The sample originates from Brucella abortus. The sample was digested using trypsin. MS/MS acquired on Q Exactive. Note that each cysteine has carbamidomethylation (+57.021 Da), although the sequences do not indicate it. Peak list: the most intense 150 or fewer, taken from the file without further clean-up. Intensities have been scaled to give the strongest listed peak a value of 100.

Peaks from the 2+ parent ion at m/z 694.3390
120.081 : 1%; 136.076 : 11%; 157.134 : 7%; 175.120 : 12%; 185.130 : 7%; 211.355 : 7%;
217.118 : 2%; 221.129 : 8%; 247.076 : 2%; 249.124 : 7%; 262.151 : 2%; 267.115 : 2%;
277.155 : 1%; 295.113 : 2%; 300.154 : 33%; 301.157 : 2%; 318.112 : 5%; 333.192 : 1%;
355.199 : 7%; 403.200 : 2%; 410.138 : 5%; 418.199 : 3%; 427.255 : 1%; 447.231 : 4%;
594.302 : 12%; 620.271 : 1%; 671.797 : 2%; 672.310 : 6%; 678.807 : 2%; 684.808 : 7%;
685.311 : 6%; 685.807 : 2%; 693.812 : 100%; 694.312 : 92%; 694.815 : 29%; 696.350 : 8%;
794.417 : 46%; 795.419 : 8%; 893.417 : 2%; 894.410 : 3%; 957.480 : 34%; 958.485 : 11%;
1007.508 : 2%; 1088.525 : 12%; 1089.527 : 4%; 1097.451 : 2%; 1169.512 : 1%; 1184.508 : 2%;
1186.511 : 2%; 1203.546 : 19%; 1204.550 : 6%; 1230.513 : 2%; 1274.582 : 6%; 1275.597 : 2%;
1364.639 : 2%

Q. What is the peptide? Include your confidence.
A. LADMYVTFNASR - very high

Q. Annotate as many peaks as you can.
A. 120.08 (immonium F); 136.08 (immonium Y); 157.13 (a2); 175.12 (y1); 185.13 (b2); 221.13 (internal TF-CO); 247.08 (internal DM); 249.12 (internal TF); 262.15 (y2); 267.12 (internal MY-CO); 295.11 (internal MY); 300.15 (b3); 301.16 (b3 isotope); 318.11 (internal ADM); 333.19 (y3); 410.14 (internal DMY); 447.23 (y4); 594.30 (y5); 794.42 (y7); 795.42 (y7 isotope); 957.48 (y8); 958.49 (y8 isotope); 1088.53 (y9); 1089.53 (y9 isotope); 1186.51 (y10-NH3); 1203.55 (y10); 1204.55 (y10 isotope); 1274.58 (y11); 1275.60 (y11 isotope)

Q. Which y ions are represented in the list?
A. y1, y2, y3, y4, y5, y7, y8, y9, y10 and y11.

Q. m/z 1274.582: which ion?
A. The ion y11 gives the peak at m/z 1274.582; it corresponds to the last 11 residues (ADMYVTFNASR), charge 1+.

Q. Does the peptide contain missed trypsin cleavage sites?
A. It has none.

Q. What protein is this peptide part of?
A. Isovaleryl-CoA dehydrogenase, mitochondrial (ivd, Q57FZ2), residues 295 to 306.